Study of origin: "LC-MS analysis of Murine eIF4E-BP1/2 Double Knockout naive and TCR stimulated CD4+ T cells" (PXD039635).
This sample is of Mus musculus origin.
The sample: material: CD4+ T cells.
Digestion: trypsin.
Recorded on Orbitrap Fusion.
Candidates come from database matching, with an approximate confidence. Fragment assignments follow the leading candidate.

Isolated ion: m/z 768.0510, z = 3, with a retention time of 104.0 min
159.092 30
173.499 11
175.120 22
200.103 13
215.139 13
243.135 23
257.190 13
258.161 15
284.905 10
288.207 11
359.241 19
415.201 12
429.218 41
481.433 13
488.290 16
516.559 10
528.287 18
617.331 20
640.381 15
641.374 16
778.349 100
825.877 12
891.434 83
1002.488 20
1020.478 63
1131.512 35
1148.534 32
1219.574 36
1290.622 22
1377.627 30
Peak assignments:
y1 +R: 175.120
y2 +L: 288.207
y3 +A: 359.241
y4 +E: 488.290
y5 +E: 617.331
y6 +C[Carboxymethyl]: 778.349
y7 +L: 891.434
y8 +E: 1020.478
y9 +Q: 1148.534
y10 +A: 1219.574
y11 +A: 1290.622
y12 +S: 1377.627
b2 +LE: 243.135
b3 +W: 429.218
b4 +V: 528.287
b5 +L: 641.374
y9-NH3: 1131.512
a2: 215.139
internal AQ: 200.103
internal EWV: 415.201
immonium W: 159.092
Best candidate: LEWVLGNISAAQELC[Carboxymethyl]EEALR, firm
Elemental formula: C100H160N26O34S | Calculated mass: 2301.1311 Da | Error: +0.0 ppm | Protein: Pre-mRNA-processing factor 6 (Prpf6, Q91YR7) | Protein positions: 684-703 | Order not fixed by the main ion series: L1-E2, G6-I8